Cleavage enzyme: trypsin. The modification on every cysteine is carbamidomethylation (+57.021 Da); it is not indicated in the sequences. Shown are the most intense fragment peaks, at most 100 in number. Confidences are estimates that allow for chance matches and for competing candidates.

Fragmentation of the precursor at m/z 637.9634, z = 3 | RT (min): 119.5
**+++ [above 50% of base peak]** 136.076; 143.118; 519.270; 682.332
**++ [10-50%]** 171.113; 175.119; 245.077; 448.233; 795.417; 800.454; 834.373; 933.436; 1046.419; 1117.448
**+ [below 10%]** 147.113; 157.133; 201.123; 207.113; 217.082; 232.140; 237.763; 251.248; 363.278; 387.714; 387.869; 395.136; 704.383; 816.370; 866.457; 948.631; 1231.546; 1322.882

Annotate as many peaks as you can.
136.076 = Imm-Y; 175.119 = y1; 395.136 = int YAC; 448.233 = y3; 519.270 = y4; 682.332 = y5; 795.417 = y6; 816.370 = b6; 866.457 = y7; 1046.419 = b8; 1117.448 = b9

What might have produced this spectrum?
ERYFGYDDALYACLR [99%]

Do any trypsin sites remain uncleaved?
1; cleavage was missed after R2.

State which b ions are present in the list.
b6, b8 and b9.

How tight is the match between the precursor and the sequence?
Against the calculated m/z of 637.9613, the error is +3.3 ppm.